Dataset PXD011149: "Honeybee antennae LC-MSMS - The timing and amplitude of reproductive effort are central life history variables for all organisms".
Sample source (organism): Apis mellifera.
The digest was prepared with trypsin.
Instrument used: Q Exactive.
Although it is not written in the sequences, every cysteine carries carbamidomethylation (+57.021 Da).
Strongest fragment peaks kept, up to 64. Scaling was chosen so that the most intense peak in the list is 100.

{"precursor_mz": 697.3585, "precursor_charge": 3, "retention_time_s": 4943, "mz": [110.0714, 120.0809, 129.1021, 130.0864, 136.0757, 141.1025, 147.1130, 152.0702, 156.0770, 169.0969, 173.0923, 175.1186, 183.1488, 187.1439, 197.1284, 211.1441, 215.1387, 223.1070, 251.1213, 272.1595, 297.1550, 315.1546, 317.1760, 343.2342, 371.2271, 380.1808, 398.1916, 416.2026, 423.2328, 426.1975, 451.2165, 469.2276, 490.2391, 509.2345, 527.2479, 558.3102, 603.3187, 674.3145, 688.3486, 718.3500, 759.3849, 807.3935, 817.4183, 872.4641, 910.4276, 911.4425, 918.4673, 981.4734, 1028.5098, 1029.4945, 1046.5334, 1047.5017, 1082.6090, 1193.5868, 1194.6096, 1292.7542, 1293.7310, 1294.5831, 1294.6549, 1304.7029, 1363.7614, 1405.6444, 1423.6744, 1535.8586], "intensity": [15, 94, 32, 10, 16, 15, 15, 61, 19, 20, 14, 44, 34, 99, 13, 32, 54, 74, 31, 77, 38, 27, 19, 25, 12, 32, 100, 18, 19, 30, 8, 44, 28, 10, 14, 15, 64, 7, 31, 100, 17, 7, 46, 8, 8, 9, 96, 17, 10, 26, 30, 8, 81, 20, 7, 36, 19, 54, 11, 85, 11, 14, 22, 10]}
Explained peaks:
y1 +R: 175.1186
y3 +WE: 490.2391
y4 +L: 603.3187
y5 +D: 718.3500
y6 +V: 817.4183
y7 +T: 918.4673
y8 +Q: 1046.5334
y9 +F: 1193.5868
y10 +T: 1294.6549
y11 +E: 1423.6744
b2 +TL: 215.1387
b3 +G: 272.1595
b4 +V: 371.2271
y8-18: 1028.5098
y8-17: 1029.4945
b2-18: 197.1284
a2: 187.1439
a4: 343.2342
internal-PA-28: 141.1025
internal-PA: 169.0969
internal-PAQ: 297.1550
internal-PAQE: 426.1975
internal-PAQET: 527.2479
internal-PAQETF: 674.3145
immonium F: 120.0809
Proposed sequence: TLGVPAQETFQTVDLWER
Probability: 99%
Modified residues: none | Elemental formula: C94H144N24O30 | Precursor error: +2.7 ppm | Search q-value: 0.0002 | Source protein: Transgelin (408572, A0A7M7R2L6) | Position in protein: 99-116